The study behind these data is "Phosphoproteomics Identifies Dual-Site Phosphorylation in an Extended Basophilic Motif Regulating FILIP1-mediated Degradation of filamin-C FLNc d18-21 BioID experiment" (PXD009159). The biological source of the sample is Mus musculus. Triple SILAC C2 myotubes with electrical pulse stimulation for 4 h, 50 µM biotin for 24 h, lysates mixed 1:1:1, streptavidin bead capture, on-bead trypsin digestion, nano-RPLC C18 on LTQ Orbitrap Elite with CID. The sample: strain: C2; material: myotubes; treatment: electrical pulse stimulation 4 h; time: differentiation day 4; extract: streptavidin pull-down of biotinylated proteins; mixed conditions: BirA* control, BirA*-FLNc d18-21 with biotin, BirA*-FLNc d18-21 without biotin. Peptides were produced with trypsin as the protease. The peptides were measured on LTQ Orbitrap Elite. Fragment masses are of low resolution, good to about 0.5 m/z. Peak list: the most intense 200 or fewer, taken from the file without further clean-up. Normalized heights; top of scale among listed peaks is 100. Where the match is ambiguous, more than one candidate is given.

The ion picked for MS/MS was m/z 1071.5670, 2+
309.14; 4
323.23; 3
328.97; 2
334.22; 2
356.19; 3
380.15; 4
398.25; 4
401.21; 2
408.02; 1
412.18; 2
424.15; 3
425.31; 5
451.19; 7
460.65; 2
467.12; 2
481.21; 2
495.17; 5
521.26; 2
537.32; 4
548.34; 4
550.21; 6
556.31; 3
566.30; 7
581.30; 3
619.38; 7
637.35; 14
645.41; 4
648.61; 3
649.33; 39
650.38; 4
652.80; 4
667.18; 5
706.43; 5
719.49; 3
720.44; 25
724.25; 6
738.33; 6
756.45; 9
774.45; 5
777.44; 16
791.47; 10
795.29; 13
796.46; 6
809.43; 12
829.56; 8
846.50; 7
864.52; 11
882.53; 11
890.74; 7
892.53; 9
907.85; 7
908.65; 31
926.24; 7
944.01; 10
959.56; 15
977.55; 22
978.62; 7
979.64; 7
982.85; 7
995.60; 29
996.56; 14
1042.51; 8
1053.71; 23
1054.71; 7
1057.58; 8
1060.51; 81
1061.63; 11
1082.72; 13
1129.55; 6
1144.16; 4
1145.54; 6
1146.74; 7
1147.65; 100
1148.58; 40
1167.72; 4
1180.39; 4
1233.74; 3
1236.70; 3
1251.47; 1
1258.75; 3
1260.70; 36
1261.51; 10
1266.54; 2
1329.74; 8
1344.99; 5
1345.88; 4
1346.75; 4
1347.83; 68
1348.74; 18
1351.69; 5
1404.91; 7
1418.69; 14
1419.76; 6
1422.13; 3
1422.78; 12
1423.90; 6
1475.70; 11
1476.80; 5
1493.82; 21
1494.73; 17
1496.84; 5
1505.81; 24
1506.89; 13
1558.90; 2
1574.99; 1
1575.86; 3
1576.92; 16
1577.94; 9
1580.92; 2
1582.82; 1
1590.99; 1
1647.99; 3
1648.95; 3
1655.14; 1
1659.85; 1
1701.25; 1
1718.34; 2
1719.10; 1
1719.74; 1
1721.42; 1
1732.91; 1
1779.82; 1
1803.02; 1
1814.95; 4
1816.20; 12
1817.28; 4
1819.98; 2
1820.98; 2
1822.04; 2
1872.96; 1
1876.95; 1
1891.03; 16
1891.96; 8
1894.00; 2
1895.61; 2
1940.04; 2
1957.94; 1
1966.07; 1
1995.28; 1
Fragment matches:
- 323.23: y3
- 649.33: y6
- 720.44: y7
- 791.47: y8
- 892.53: y9
- 1060.51: y11
- 1147.65: y12
- 1260.70: y13
- 1347.83: y14
- 1418.69: y15
- 1505.81: y16
- 1576.92: y17
- 1647.99: y18
- 1816.20: y20
- 908.65: y20^2
- 944.01: y21^2
- 979.64: y22^2
- 495.17: b6
- 566.30: b7
- 637.35: b8
- 724.25: b9
- 795.29: b10
- 882.53: b11
- 995.60: b12
- 1082.72: b13
- 1351.69: b16
- 1422.78: b17
- 1493.82: b18
- 1819.98: b21
- 1891.03: b22
- 774.45: y8-17
- 1042.51: y11-18
- 1129.55: y12-18
- 1329.74: y14-18
- 1558.90: y17-18
- 1940.04: y22-18
- 309.14: b4-18
- 548.34: b7-18
- 619.38: b8-18
- 706.43: b9-18
- 777.44: b10-18
- 864.52: b11-18
- 977.55: b12-18
- 1475.70: b18-18
- 1872.96: b22-18
- 650.38: y6 13C
- 796.46: b10 13C
- 978.62: b12-18 13C
- 996.56: b12 13C
- 1061.63: y11 13C
- 1148.58: y12 13C
- 1261.51: y13 13C
- 1348.74: y14 13C
- 1419.76: y15 13C
- 1423.90: b17 13C
- 1476.80: b18-18 13C
- 1494.73: b18 13C
- 1506.89: y16 13C
- 1577.94: y17 13C
- 1648.95: y18 13C
- 1817.28: y20 13C
- 1820.98: b21 13C
- 1891.96: b22 13C
First choice: SPAAPAAASASLSPATAAPQTAPK[Label:13C(6)15N(2)] (99%)
PTMs: a heavy SILAC label on K24
Formula: C86[13C]6H152N24[15N]2O32
Precursor mass error: -0.6 ppm
Cleavages seen: 17 of 23
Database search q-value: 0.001
Organism: Mus musculus